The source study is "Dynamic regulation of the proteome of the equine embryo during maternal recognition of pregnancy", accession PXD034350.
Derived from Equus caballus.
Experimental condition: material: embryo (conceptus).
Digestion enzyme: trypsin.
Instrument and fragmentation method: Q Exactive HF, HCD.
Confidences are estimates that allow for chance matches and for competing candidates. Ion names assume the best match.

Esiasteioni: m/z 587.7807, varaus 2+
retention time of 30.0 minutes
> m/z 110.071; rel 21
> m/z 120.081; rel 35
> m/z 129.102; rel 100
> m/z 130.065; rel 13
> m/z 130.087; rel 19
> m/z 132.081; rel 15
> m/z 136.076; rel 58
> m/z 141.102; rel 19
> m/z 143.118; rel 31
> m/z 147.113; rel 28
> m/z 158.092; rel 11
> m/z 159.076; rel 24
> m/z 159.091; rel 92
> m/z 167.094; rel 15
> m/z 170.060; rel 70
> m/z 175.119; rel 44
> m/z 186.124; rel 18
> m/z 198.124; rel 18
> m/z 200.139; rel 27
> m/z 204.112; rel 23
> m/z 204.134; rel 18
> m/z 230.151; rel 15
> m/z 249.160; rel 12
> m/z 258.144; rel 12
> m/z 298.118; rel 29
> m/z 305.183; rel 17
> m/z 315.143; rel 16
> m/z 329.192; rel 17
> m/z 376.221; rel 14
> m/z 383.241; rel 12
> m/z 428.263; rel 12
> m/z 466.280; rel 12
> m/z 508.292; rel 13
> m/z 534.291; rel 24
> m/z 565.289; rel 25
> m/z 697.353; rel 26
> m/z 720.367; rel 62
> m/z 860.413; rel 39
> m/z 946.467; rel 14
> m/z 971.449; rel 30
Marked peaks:
y(1) +K	147.113
y(3) +GT	305.183
y(4) +A	376.221
y(6) +GT	534.291
y(7) +Y	697.353
y(8) +Y	860.413
b(2) +WQ	315.143
y(1)-H2O	129.102
y(1)-NH3	130.087
y(2)-H2O	230.151
y(9)-NH3	971.449
b(2)-NH3	298.118
imm. Y	136.076
imm. W	159.091
Candidate: WQYYGTAGTK
Assignment confidence: 99%
Modified residues: none; Chemical formula: C55H75N13O16; Monoisotopic mass: 1173.5455 Da; Mass error: +1.2 ppm; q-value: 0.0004; Protein match: Sushi domain containing 2 (SUSD2, F6QE14); Protein positions: 165-174; Organism: Equus caballus; Order not shown by the fragments: W1-Q2, G5-T6, G8-T9